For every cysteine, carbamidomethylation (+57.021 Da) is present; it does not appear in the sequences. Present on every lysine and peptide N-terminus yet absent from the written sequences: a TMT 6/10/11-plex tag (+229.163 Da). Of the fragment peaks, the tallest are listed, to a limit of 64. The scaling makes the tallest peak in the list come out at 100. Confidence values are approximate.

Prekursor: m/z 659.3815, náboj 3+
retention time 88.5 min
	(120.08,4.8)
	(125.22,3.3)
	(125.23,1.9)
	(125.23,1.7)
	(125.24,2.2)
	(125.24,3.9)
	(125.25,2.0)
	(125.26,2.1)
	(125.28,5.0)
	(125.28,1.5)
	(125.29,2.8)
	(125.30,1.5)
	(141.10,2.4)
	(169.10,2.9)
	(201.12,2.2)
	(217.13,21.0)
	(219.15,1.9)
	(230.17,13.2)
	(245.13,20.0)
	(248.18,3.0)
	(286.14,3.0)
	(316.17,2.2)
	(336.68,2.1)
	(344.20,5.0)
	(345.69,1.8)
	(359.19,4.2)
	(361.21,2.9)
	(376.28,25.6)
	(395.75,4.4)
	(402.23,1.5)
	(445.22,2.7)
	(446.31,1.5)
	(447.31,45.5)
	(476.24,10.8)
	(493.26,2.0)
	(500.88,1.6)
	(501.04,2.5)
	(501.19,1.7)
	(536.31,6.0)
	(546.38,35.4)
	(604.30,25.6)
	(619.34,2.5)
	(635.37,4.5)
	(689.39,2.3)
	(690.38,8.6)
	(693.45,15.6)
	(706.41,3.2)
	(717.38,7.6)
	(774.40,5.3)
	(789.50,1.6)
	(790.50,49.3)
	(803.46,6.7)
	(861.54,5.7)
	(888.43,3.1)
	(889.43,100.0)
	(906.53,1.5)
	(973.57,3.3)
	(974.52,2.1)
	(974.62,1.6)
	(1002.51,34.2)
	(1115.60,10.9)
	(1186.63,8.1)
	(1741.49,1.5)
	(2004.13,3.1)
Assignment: MDQLGDILAPFVAK
Confidence: secure, 99%
PTMs: only the fixed ones; Molecular formula: C85[13C]8H152N18[15N]2O24S; Theoretical neutral mass: 1975.1218 Da; Precursor error: +0.4 ppm; Cleavages seen: 13 of 13; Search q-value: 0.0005; Protein: Apolipoprotein Eb (apoeb, A0A8C4ZH36); Residues: 244-257; Species: Gadus morhua; Measured neutral mass: 1975.123 Da
Peaks accounted for:
889.43 b6
790.50 y5
447.31 y2
546.38 y3
1002.51 b7
376.28 y1
604.30 b3
217.13 int PF-CO
245.13 int PF
693.45 y4
230.17 whole tag
1115.60 b8
476.24 b2
1186.63 b9
717.38 b4
861.54 y6
774.40 b5
344.20 int PFV
120.08 imm(F)
395.75 y5^2+
286.14 int LGD
361.21 b1
169.10 int AP
141.10 int AP-CO
689.39 a4
316.17 int APF
974.52 a7
974.62 y7
Apparently also in the isolation window: FGANAILGVSLAVCK (3+, m/z 660.06): y2 536.31, b4 619.34, y3 635.37, b5 690.38, y4 706.41, b6 803.46, y6 906.53, b8 973.57

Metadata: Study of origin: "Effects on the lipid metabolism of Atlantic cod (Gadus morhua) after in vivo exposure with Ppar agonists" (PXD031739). Biological source: Gadus morhua. Experimental condition: material: liver. Proteolysis: trypsin. Mass spectrometer Q Exactive, fragmentation HCD.